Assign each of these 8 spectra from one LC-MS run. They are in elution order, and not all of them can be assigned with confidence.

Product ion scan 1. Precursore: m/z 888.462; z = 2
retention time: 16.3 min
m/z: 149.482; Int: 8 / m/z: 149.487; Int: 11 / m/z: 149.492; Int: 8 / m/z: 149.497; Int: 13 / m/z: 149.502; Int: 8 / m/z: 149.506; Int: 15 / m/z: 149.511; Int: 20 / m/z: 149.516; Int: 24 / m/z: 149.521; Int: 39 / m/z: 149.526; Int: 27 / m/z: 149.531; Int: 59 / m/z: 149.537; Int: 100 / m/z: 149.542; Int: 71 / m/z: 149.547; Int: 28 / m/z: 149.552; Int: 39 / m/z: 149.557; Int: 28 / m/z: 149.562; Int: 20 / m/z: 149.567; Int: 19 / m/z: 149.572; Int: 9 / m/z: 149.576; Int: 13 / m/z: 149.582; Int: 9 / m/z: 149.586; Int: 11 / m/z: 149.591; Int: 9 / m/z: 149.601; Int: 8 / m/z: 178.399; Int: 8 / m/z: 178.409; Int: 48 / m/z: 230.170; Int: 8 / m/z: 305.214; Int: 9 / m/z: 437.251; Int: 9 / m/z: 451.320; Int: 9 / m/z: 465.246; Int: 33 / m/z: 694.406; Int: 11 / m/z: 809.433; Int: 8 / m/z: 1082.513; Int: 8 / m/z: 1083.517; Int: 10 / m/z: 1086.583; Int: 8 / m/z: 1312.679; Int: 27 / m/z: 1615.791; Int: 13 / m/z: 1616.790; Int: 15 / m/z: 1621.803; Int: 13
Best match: (tmtpro)-C(cam)PEYLDENK(tmtpro) - 0.90
Modifications: a TMTpro tag on the N-terminus, carbamidomethylation on C1 and a TMTpro tag on K9; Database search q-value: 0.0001; Protein match: Intermembrane lipid transfer protein VPS13A (VPS13A, Q96RL7)
Assignments:
ion	m/z
cleaved tag	305.214
a(1)	437.251
y(1)	451.320
b(1)	465.246
y(3)	694.406
y(4)	809.433
b(6)	1082.513

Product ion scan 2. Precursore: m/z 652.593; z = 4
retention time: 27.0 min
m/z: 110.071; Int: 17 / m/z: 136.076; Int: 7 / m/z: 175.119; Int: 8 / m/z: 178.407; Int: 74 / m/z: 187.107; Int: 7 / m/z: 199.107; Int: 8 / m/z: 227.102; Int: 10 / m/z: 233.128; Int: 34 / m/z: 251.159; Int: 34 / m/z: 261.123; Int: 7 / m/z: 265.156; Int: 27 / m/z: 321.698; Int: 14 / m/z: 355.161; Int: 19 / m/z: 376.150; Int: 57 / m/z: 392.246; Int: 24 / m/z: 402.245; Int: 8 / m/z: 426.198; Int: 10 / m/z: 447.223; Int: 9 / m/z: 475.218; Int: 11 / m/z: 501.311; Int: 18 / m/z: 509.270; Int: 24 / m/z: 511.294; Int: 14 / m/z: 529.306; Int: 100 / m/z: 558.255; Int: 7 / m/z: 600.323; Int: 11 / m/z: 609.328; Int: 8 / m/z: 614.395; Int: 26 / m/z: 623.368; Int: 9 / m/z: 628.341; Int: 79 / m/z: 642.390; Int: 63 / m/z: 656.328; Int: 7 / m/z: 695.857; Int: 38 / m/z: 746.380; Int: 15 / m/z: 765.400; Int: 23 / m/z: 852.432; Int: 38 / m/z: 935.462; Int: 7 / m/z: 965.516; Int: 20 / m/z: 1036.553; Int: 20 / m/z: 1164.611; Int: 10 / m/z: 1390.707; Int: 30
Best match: (tmtpro)-SHLPYDVTPEQALSHPEVQR - 0.99
Modifications: a TMTpro tag on the N-terminus; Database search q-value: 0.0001; Protein match: Ras GTPase-activating-like protein IQGAP3 (IQGAP3, Q86VI3)
Assignments:
ion	m/z
imm H	110.071
imm Y	136.076
y(1)	175.119
TP internal	199.107
PE internal	227.102
PY-28 internal	233.128
PY internal	261.123
b(2)^2	265.156
b(3)^2	321.698
PEQ internal	355.161
PYD internal	376.150
b(1)	392.246
y(3)	402.245
PEQA internal	426.198
PYDV internal	475.218
a(2)	501.311
b(6)^2	509.270
b(2)-18	511.294
b(2)	529.306
b(8)-18^2	600.323
b(8)^2	609.328
a(3)	614.395
y(5)	628.341
b(3)	642.390
y(12)^2	695.857
y(13)^2	746.380
y(6)	765.400
y(7)	852.432
y(8)	965.516
y(9)	1036.553
y(10)	1164.611
y(12)	1390.707

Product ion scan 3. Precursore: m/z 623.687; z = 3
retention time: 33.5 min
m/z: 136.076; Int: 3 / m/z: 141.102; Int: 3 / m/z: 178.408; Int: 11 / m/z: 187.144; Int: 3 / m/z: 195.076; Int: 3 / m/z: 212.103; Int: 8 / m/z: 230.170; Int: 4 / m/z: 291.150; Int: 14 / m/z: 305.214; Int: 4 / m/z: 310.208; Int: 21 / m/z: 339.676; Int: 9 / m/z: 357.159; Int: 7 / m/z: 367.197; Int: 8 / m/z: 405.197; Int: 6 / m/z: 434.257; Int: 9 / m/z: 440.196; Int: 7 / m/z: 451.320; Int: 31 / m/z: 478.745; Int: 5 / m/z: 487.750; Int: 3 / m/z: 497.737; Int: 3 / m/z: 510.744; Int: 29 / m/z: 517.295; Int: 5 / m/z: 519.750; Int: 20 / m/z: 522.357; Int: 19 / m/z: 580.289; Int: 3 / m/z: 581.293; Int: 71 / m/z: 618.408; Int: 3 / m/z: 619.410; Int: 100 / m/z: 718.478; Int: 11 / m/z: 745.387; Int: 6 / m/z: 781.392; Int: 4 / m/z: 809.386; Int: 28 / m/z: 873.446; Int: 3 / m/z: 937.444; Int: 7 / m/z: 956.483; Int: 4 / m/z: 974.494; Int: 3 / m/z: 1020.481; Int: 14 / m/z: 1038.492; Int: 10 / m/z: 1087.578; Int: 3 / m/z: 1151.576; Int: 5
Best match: (tmtpro)-EM(ox)PMQTLVPAK(tmtpro) - 0.99
Modifications: a TMTpro tag on the N-terminus, oxidation on M2 and a TMTpro tag on K11; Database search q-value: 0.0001; Protein match: Prosaposin (PSAP, P07602)
Assignments:
ion	m/z
cleaved tag	305.214
y(3)^2	310.208
PMQ internal	357.159
b(1)	434.257
y(1)	451.320
b(2)-64	517.295
y(2)	522.357
b(2)	581.293
y(3)	619.410
y(4)	718.478
b(4)-64	745.387
a(4)	781.392
b(4)	809.386
b(5)-64	873.446
b(5)	937.444
b(6)-64	974.494
b(6)-18	1020.481
b(6)	1038.492
b(7)-64	1087.578
b(7)	1151.576

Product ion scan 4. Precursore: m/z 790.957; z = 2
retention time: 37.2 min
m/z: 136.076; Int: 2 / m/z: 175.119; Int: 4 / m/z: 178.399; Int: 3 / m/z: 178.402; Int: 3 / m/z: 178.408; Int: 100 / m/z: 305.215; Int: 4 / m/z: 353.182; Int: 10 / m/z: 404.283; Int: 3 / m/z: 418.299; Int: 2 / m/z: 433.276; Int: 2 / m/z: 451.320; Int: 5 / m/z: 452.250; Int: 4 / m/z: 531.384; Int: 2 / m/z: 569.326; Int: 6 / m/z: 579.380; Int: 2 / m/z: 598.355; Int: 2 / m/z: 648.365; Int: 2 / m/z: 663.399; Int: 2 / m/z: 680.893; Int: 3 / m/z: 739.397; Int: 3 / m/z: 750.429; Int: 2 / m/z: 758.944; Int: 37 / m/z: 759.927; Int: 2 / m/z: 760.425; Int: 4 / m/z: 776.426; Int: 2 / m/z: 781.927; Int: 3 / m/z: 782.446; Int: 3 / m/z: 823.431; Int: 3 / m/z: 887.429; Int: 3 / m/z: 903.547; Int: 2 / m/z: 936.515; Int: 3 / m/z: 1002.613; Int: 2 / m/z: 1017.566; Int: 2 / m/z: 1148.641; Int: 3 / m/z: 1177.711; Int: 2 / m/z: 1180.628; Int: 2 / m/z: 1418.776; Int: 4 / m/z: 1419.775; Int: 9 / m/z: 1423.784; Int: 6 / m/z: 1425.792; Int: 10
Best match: (tmtpro)-QTNQLQYLLR - 0.90
Modifications: a TMTpro tag on the N-terminus; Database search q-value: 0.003; Protein match: Bromodomain-containing protein 4 (BRD4, O60885)
Assignments:
ion	m/z
imm Y	136.076
y(1)	175.119
cleaved tag	305.215
b(1)	433.276
b(3)	648.365
b(4)	776.426
prec-17^2	782.446
b(6)	1017.566
y(9)	1148.641
b(7)	1180.628

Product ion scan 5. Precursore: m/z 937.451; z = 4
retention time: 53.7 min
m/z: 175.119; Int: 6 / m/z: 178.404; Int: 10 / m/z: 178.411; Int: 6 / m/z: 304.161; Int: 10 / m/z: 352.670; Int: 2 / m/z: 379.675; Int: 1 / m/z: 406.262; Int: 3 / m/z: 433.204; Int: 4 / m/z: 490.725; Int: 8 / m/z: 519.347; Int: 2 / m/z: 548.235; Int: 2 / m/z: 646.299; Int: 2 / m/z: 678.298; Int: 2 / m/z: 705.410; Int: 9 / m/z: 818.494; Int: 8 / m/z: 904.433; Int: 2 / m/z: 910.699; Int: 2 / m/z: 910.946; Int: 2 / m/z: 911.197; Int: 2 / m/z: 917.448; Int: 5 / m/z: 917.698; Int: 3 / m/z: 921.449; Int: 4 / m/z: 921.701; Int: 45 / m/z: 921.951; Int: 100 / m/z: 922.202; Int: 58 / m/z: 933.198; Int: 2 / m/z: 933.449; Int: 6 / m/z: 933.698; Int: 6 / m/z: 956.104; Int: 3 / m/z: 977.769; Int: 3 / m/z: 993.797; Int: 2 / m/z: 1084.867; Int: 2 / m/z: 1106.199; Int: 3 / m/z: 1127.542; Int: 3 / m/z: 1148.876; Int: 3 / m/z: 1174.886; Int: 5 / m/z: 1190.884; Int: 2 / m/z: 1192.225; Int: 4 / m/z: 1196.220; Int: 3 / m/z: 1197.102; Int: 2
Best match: (tmtpro)-TLGEIPTYGLAGNREEQEELM(ox)DFERDEER - 0.90
Modifications: a TMTpro tag on the N-terminus and oxidation on M21; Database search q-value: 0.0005; Protein match: U4/U6.U5 tri-snRNP-associated protein 1 (SART1, O43290)
Assignments:
ion	m/z
y(1)	175.119
y(2)	304.161
y(5)^2	352.670
b(1)	406.262
y(3)	433.204
y(7)^2	490.725
b(2)	519.347
y(4)	548.235
y(10)-64^2	646.299
y(10)^2	678.298
b(4)	705.410
b(5)	818.494
prec-64^4	921.449
prec-17^4	933.198
prec-17^4 isotope	933.449
prec-17^4 2nd isotope	933.698

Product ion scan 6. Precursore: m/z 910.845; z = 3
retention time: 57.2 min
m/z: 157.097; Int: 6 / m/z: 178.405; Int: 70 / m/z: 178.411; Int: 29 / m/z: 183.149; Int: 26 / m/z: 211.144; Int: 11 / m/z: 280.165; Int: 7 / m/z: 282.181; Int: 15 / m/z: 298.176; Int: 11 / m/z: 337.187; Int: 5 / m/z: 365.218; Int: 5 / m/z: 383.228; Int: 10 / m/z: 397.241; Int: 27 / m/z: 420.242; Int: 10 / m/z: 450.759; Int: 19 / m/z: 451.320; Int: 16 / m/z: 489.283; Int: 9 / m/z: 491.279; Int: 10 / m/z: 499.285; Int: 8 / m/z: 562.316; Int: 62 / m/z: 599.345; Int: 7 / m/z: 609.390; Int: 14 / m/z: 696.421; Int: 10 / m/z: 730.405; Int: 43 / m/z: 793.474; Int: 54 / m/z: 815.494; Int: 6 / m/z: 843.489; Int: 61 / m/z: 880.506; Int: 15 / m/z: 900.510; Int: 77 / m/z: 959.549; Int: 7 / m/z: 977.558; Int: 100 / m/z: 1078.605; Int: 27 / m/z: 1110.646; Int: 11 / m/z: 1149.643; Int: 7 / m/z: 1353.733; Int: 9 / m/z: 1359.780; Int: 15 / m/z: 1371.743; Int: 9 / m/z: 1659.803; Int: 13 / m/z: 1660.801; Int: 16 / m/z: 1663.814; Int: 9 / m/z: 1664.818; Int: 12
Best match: (tmtpro)-DAAPALGPLSSSPLATPSPSGTK(tmtpro) - 0.99
Modifications: a TMTpro tag on the N-terminus and a TMTpro tag on K23; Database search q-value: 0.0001; Protein match: Proline-rich protein 36 (PRR36, Q9H6K5)
Assignments:
ion	m/z
PL-28 internal	183.149
PL internal	211.144
PLS-18 internal	280.165
PAL internal	282.181
PLS internal	298.176
PLAT internal	383.228
y(5)^2	397.241
b(1)	420.242
y(1)	451.320
y(7)^2	489.283
b(2)	491.279
b(3)	562.316
y(3)	609.390
y(4)	696.421
b(5)	730.405
y(5)	793.474
a(6)	815.494
b(6)	843.489
y(6)	880.506
b(7)	900.510
y(7)-18	959.549
y(7)	977.558
y(8)	1078.605
b(9)	1110.646
y(9)	1149.643
b(12)-18	1353.733
y(11)	1359.780
b(12)	1371.743

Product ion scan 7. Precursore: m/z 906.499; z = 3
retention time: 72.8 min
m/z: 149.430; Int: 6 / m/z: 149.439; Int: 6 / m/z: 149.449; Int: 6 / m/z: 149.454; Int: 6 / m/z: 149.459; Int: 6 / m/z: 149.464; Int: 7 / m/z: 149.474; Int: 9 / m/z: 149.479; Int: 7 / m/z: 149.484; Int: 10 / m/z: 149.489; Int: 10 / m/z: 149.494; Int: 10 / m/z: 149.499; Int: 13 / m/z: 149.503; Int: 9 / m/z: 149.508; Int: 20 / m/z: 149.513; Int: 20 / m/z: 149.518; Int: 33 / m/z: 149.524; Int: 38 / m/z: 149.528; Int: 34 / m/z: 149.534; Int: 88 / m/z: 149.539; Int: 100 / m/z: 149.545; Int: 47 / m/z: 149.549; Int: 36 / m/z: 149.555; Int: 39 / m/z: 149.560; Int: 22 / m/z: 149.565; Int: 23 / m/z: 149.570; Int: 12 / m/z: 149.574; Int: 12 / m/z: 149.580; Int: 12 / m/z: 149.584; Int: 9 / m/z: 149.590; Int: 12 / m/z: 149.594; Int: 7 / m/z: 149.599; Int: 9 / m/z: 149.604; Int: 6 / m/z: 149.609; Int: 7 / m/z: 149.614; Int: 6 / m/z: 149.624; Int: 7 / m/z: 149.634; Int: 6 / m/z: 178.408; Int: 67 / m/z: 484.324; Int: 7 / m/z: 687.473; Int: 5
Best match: (tmtpro)-LVLGPPEPPFSHVC(cam)QVGDPVLR - 0.60
Assignments:
ion	m/z
y(4)	484.324
b(4)	687.473

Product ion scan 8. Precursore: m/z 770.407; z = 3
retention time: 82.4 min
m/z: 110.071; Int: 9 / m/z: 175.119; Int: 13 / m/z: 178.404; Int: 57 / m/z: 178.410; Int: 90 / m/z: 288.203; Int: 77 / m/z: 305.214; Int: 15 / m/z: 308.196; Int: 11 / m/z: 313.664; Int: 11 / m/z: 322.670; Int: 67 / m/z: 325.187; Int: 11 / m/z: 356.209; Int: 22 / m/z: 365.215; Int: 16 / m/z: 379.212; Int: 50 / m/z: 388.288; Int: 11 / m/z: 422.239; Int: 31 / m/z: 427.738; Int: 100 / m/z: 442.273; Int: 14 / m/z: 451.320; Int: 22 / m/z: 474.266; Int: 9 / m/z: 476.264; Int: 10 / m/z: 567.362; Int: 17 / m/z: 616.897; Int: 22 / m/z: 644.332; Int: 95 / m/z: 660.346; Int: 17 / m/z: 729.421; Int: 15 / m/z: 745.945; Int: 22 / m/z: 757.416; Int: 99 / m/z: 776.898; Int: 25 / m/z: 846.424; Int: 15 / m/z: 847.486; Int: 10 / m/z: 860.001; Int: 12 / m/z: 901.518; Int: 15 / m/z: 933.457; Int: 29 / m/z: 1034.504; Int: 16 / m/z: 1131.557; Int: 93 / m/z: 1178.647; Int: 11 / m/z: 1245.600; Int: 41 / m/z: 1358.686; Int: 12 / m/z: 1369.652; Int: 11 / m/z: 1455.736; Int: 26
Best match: (tmtpro)-HSDLPPLNPTSWWADLR - 0.99
Modifications: a TMTpro tag on the N-terminus; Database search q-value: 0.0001; Protein match: Protein spinster homolog 1 (SPNS1, Q9H2V7)
Assignments:
ion	m/z
imm H	110.071
y(1)	175.119
y(2)	288.203
cleaved tag	305.214
LPP internal	308.196
b(3)-18^2	313.664
b(3)^2	322.670
PLN internal	325.187
b(4)^2	379.212
PPLN internal	422.239
b(5)^2	427.738
b(1)	442.273
y(4)	474.266
b(6)^2	476.264
b(3)	644.332
y(5)	660.346
a(4)	729.421
b(4)	757.416
y(13)^2	776.898
y(6)	846.424
y(7)	933.457
y(8)	1034.504
y(9)	1131.557
b(8)	1178.647
y(10)	1245.600
y(11)	1358.686
y(12)	1455.736

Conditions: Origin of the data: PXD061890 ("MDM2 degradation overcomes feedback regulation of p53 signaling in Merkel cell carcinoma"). The sample is from Homo sapiens. The protease used was trypsin. Run on Orbitrap Fusion Lumos, fragmented with HCD.